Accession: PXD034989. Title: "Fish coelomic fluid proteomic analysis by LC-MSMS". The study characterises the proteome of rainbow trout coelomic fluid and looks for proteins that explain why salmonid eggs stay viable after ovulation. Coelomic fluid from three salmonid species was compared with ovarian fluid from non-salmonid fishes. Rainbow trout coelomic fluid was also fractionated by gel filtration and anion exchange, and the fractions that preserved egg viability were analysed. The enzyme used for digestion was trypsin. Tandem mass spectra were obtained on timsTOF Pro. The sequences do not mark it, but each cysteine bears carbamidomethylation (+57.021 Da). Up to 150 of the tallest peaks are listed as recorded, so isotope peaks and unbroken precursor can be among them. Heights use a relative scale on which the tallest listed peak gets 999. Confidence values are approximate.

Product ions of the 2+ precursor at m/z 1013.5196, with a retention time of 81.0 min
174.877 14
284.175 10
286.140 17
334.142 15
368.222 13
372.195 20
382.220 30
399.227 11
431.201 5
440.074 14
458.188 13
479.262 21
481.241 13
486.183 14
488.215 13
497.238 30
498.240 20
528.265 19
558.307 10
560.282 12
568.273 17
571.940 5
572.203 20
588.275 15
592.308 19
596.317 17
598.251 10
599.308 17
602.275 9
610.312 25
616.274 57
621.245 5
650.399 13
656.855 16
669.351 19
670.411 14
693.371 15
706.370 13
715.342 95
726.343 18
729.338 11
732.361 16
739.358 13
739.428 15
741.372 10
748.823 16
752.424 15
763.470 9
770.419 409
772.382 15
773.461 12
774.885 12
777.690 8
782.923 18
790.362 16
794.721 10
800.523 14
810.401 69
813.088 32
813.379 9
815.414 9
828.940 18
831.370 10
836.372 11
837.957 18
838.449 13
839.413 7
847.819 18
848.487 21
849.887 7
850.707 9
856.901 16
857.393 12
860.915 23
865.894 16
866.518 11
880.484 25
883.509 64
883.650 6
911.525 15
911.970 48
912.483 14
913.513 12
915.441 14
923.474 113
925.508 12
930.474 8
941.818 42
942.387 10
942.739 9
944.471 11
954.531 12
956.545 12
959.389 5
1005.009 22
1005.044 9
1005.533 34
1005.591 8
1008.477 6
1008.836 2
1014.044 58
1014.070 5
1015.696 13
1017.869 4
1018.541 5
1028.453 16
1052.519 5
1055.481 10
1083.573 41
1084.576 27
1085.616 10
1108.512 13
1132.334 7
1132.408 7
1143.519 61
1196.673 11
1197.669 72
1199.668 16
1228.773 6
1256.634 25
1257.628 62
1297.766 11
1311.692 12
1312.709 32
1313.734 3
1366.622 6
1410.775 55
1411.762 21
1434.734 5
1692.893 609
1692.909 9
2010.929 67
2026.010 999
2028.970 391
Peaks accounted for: 284.18 (y2) | 286.14 (internal AVD) | 334.14 (b3) | 399.23 (internal AVDI) | 431.20 (b4) | 488.22 (b5) | 497.24 (internal PGGAVD) | 498.24 (internal PGGAVD 13C) | 560.28 (y4) | 588.28 (a7) | 598.25 (b7-H2O) | 616.27 (b7) | 715.34 (b8) | 752.42 (y6-H2O) | 770.42 (y6) | 837.96 (y16-H2O++) | 838.45 (y16-NH3++) | 883.51 (y7) | 954.53 (y8) | 1005.01 (precursor-NH3++) | 1083.57 (y9) | 1084.58 (y9 13C) | 1143.52 (b12) | 1196.67 (y10) | 1256.63 (b13) | 1311.69 (y11) | 1410.78 (y12) | 1692.89 (y16)
Plausible peptides:
* GFEPGGAVDIEAIPLEFHK (secure, 99%)
Monoisotopic mass: 2025.0207 Da | Bond coverage: 12 of 18 | Order taken from the database: G1-E3, G6-A7, P14-L15, E16-F17, H18-K19